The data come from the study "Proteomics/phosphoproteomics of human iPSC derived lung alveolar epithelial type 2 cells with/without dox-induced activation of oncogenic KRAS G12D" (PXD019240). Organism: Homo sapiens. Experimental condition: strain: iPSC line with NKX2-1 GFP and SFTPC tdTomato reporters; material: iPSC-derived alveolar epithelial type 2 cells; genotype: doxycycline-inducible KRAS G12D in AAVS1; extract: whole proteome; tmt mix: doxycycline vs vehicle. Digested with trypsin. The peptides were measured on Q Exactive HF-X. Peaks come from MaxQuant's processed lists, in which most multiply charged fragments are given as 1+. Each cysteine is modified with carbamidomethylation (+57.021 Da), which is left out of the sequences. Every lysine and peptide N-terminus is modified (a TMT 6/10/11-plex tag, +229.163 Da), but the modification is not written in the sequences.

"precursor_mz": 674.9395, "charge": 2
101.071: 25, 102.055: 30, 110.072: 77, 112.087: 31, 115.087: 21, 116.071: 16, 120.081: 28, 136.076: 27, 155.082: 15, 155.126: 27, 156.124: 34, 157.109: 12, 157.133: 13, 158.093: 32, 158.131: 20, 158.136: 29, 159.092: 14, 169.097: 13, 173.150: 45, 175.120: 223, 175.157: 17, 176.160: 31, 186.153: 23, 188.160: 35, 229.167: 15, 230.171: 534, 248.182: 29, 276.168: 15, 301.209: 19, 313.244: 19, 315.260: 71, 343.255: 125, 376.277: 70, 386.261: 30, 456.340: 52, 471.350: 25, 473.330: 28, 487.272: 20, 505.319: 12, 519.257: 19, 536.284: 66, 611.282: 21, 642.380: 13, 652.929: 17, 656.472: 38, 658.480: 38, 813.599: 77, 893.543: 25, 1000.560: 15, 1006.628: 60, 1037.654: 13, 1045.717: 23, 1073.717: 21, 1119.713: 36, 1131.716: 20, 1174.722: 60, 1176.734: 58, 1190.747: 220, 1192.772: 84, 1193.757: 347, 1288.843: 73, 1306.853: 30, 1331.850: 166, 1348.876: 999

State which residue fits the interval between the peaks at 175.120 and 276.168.
Gap of 101.048 observed, consistent with residue mass 101.048 for threonine (T).

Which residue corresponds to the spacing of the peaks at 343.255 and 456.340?
The residue matching the gap of 113.085 is leucine or isoleucine (L/I), residue mass 113.084.

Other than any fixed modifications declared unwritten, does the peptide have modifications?
Modifications to report: none.

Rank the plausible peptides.
1. LIKPYTR (high)

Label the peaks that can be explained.
175.120 (y1) | 276.168 (y2) | 536.284 (y4) | 893.543 (y5) | 1006.628 (y6) | 343.255 (b1) | 456.340 (b2) | 813.599 (b3) | 1073.717 (b5) | 157.109 (y1-H2O) | 158.093 (y1-NH3) | 519.257 (y4-NH3) | 315.260 (a1) | 1045.717 (a5) | 1348.876 (parent) | 112.087 (imm(R-NH3)) | 136.076 (imm(Y)) | 230.171 (tag ion)